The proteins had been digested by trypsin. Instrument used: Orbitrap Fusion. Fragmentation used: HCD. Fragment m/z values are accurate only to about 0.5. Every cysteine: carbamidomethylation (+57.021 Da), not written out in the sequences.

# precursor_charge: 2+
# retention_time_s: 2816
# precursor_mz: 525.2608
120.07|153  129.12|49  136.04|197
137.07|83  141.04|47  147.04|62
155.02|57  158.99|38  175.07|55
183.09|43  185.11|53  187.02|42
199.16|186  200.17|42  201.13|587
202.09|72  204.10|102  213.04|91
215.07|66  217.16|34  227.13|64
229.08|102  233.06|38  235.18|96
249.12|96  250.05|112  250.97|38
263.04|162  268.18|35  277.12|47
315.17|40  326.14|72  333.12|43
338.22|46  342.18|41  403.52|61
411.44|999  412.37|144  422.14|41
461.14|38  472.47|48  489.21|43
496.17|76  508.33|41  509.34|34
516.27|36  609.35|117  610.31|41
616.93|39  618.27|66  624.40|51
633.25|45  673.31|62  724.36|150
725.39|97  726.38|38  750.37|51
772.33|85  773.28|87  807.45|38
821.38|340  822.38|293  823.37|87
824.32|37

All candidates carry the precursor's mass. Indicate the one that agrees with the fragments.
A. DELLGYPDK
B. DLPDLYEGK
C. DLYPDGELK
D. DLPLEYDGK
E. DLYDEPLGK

It's B: DLPDLYEGK. How many b and y ions match? 2 for A, 11 for B, 5 for C, 7 for D and 5 for E.

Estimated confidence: 99%
Annotation: y7 2+ = 411.44, a2 = 201.13, y7 = 821.38, imm. Y = 136.04, y6 = 724.36, y5 = 609.35, b2 = 229.08, y2 = 204.10, y4 2+ = 249.12, y4 = 496.17, b3 = 326.14, y1 = 147.04, y1-H2O = 129.12, y3 = 333.12, y5 13C = 610.31, y3-H2O = 315.17, p-H2O 2+ = 516.27